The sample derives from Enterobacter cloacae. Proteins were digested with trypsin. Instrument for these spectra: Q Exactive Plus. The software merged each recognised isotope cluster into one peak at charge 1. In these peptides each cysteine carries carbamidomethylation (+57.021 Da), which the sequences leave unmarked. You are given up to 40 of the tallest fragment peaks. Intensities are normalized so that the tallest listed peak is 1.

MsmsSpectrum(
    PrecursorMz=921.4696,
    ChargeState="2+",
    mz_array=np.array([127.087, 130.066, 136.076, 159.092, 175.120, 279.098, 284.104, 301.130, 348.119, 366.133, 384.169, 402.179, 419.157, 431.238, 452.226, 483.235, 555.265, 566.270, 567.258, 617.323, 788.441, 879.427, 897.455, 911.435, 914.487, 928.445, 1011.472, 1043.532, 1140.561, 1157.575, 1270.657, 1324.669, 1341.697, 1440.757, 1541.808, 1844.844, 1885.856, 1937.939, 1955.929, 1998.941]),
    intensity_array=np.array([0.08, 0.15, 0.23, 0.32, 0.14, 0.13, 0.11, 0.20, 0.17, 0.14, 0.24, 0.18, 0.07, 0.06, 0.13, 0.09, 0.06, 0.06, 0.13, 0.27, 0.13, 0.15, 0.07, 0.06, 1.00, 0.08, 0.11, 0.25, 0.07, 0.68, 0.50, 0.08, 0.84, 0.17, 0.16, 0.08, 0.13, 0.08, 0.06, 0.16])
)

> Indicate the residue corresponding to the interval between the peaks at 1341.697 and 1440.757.
The gap amounts to 99.060; the matching residue is valine (V) at residue mass 99.068.

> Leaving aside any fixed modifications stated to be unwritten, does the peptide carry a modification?
No.

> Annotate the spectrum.
y1 +R 175.120, y3 +QQ 431.238, y4 +W 617.323, y7 +PSI 914.487, y8 +E 1043.532, y9 +N 1157.575, y10 +L 1270.657, y11 +A 1341.697, y12 +V 1440.757, y13 +T 1541.808, b2 +WN 301.130, b3 +T 402.179, y7-NH3 897.455, y11-NH3 1324.669, b2-NH3 284.104, b3-H2O 384.169, b4-H2O 483.235, b8-NH3 911.435, imm W 159.092

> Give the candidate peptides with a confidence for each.
WNTVALNEPSIWQQR (confidence 0.85) / WNTVALNEPSLWQQR (confidence 0.10)
The sequence fits with Ile and with Leu.